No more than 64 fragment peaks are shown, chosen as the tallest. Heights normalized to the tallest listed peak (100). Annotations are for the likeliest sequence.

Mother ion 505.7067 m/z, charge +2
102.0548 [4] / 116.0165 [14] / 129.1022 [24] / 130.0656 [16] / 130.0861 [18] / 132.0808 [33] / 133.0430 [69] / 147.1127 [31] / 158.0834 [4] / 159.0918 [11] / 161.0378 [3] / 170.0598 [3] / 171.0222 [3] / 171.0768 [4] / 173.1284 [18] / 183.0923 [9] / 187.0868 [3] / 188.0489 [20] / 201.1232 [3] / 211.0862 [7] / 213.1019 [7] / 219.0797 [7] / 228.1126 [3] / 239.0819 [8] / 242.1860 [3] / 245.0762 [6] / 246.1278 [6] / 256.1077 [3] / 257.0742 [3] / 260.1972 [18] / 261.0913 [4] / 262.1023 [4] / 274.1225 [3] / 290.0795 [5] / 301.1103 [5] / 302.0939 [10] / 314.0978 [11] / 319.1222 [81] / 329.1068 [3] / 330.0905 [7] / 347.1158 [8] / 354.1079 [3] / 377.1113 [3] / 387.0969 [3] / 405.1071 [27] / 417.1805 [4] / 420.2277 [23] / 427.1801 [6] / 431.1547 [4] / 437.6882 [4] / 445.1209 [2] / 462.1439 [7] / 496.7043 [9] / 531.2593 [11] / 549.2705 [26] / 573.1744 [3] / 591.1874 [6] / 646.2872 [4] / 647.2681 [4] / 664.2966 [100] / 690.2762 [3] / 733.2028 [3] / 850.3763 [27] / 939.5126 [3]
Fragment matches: 664.30 = y(5); 319.12 = a(2); 133.04 = a(1); 147.11 = y(1); 850.38 = y(6); 405.11 = int(DEC[Carbamidomethyl]); 549.27 = y(4); 129.10 = y(1)-H2O; 420.23 = y(3); 260.20 = y(2); 130.09 = y(1)-NH3; 531.26 = y(4)-H2O; 159.09 = immonium W; 496.70 = parent-H2O 2+; 347.12 = b(2); 462.14 = b(3); 245.08 = int(DE); 591.19 = b(4); 246.13 = int(C[Carbamidomethyl]L-CO); 290.08 = int(EC[Carbamidomethyl]); 102.05 = immonium E; 417.18 = y(6)-NH3 2+; 647.27 = y(5)-NH3; 431.15 = int(WDE); 646.29 = y(5)-H2O; 733.20 = b(5)-H2O; 242.19 = y(2)-H2O; 274.12 = int(C[Carbamidomethyl]L); 387.10 = int(DEC[Carbamidomethyl]-H2O); 329.11 = b(2)-H2O; 573.17 = b(4)-H2O
Candidate: C[Carbamidomethyl]WDEC[Carbamidomethyl]LK
Estimated probability: 0.99
Next best: none close
Molecular formula: C42H63N11O14S2
Monoisotopic mass: 1009.3997 Da
Bonds covered: 6 of 6
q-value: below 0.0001
Observed mass: 1009.399 Da
Order not fixed by the main ion series: none

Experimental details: Enzyme used for proteolysis: trypsin. Acquired on Orbitrap Exploris 480.